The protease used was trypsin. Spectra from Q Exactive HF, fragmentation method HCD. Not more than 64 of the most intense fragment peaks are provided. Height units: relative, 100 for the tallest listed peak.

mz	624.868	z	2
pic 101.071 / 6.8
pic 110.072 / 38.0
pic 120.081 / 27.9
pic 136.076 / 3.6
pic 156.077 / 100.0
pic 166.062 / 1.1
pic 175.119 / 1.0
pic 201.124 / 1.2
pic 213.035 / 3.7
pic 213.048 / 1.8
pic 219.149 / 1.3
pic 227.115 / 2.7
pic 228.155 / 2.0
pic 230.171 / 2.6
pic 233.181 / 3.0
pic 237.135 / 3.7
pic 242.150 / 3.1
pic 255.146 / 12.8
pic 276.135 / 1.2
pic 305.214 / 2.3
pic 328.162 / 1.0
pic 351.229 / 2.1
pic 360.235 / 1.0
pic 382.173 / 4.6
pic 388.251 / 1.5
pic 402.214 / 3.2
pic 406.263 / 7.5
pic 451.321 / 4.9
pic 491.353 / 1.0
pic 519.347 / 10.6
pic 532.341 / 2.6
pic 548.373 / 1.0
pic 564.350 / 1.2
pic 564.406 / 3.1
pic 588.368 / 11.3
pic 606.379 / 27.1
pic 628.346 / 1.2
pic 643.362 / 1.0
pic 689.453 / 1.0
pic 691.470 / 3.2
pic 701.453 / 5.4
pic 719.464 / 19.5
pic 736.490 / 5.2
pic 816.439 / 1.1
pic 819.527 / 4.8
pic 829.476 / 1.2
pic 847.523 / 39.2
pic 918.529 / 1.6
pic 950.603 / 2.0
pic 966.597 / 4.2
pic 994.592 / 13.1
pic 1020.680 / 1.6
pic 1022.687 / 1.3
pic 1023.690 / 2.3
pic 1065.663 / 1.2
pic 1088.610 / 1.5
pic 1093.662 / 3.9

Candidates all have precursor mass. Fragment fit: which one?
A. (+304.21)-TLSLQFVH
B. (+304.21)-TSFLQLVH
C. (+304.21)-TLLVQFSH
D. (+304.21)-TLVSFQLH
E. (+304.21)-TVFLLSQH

(+304.21)-TLSLQFVH (A). The matched b and y ions number 11 for A, 5 for B, 4 for C, 4 for D and 3 for E.

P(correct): 99%
Fragment ions:
156.077,y1
255.146,y2
402.214,y3
643.362,y5
406.263,b1
519.347,b2
606.379,b3
719.464,b4
847.523,b5
994.592,b6
1093.662,b7
237.135,y2-H2O
588.368,b3-H2O
701.453,b4-H2O
491.353,a2
691.470,a4
819.527,a5
966.597,a6
1065.663,a7
201.124,int LS
242.150,int LQ
276.135,int QF
101.071,immonium Q
110.072,immonium H
120.081,immonium F
305.214,tag ion